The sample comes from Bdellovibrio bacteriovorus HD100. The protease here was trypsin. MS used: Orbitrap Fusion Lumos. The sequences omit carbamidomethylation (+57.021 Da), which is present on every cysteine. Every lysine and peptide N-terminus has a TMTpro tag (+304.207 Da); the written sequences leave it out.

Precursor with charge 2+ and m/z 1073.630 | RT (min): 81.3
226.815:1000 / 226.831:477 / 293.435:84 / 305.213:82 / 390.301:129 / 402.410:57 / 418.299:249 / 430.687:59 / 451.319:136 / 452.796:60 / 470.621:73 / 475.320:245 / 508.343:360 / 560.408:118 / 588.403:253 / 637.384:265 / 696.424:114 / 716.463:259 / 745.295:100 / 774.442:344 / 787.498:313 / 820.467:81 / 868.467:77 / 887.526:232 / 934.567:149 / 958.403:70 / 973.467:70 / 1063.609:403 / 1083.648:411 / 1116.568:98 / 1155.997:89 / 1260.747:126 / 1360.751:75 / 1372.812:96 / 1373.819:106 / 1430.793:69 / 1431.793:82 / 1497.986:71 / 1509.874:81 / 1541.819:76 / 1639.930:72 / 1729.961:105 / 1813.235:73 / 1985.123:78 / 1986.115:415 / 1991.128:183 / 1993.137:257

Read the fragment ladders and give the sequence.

Precursor m/z 1073.630 at 2+ works out to 2145.245 Da neutral mass.

y series (read from the C-terminus; start 19.018, water plus a proton):
y1 451.319: +432.301 = K(+304.21)
y2 508.343: +57.024 = G
y3 637.384: +129.041 = E
y4 774.442: +137.058 = H
y5 887.526: +113.084 = L/I
y7 1083.648: +196.122 = a gap (could be P + V, in either order)
y? 1430.793: +347.145 = a stretch that the mass alone does not identify
MH+ - last y ion: 715.46 = a stretch that the mass alone does not identify

b series read N-terminus first; origin at a proton (1.007):
b1 418.299: +417.292 = L/I with the terminal +304.21
b2 475.320: +57.021 = G
b3 588.403: +113.083 = L/I
b4 716.463: +128.060 = Q
b5 787.498: +71.035 = A
b6 934.567: +147.069 = F
b7 1063.609: +129.042 = E
b? 1372.812: +309.203 = a stretch that the mass alone does not identify
b? 1509.874: +137.062 = H
Subtracting water and the last b ion from MH+: 618.37 = a gap (could be K(+304.21) + W, in either order)

Combined: LGLQAFE(196.122 Da)LHEGK. These steps give only the mass of each gap. L is written for L/I.

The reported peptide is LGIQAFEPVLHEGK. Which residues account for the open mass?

196.122 Da is PV, whose residues add up to 196.121.
Peptide mass: 2145.244 Da (calculated).

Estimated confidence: 99%
Annotation:
* 451.319 = y(1) +K
* 508.343 = y(2) +G
* 637.384 = y(3) +E
* 774.442 = y(4) +H
* 887.526 = y(5) +L
* 1083.648 = y(7) +PV
* 1430.793 = y(10) +AFE
* 418.299 = b(1) +L
* 475.320 = b(2) +G
* 588.403 = b(3) +I
* 716.463 = b(4) +Q
* 787.498 = b(5) +A
* 934.567 = b(6) +F
* 1063.609 = b(7) +E
* 1372.812 = b(10) +PVL
* 1509.874 = b(11) +H
* 1541.819 = y(11)-NH3
* 390.301 = a(1)
* 560.408 = a(3)
* 305.213 = tag ion
* 1373.819 = b(10)+i
* 1431.793 = y(10)+i